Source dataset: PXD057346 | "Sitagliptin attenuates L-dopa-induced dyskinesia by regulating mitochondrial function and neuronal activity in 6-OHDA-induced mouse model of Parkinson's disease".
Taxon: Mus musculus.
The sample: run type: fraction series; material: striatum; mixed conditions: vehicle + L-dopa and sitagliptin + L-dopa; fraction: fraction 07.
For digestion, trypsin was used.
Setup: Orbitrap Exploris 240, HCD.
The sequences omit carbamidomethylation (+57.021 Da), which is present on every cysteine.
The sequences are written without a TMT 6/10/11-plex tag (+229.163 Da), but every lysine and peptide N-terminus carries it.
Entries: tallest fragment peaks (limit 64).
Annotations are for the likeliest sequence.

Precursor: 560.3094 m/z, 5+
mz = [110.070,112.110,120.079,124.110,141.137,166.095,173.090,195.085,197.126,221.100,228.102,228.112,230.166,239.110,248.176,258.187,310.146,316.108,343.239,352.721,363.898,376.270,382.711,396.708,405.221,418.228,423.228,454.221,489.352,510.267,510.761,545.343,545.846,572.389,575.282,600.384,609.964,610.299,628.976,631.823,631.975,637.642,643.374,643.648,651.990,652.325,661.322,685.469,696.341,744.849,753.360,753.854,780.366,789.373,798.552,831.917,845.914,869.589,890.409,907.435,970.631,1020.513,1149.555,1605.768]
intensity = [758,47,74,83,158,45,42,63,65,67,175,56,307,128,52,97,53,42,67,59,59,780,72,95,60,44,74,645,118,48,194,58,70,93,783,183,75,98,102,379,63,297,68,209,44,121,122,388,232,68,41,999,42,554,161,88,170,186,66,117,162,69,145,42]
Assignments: 376.27 is y1 +K, 489.35 is y2 +L, 572.39 is y3 +T[-18.0106], 685.47 is y4 +L, 343.24 is y4++, 798.55 is y5 +I, 869.59 is y6 +A, 970.63 is y7 +T, 396.71 is b4++, 907.44 is b5 +D, 454.22 is b5++, 1020.51 is b6 +L, 510.76 is b6++, 1149.56 is b7 +E, 575.28 is b7++, 631.82 is b8++ +L, 696.34 is b9++ +E, 753.85 is b10++ +D, 789.37 is b11++ +A, 845.91 is b12++ +I, 609.96 is b13+++ +H, 643.65 is b14+++ +T, 545.34 is y8-H2O++, 890.41 is b5-NH3, 744.85 is b10-H2O++, 780.37 is b11-H2O++, 173.09 is TA internal, 197.13 is LT[-18.0106] internal, 221.10 is HT-H2O internal, 239.11 is HT internal, 310.15 is HTA internal, 316.11 is EDA internal, 423.23 is AIHT internal, 110.07 is immonium H, 230.17 is cleaved tag, 545.85 is y8-H2O++ M+1, 610.30 is b13+++ M+1
Sequence: RYNEDLELEDAIHTAILT[-18.0106]LK
Confidence in the match: strong
Alternatives: nothing close
Chemical formula: C120[13C]8H207N29[15N]2O38; Calculated mass: 2796.5427 Da; Error: -11.5 ppm; Backbone bonds with an ion: 16 of 19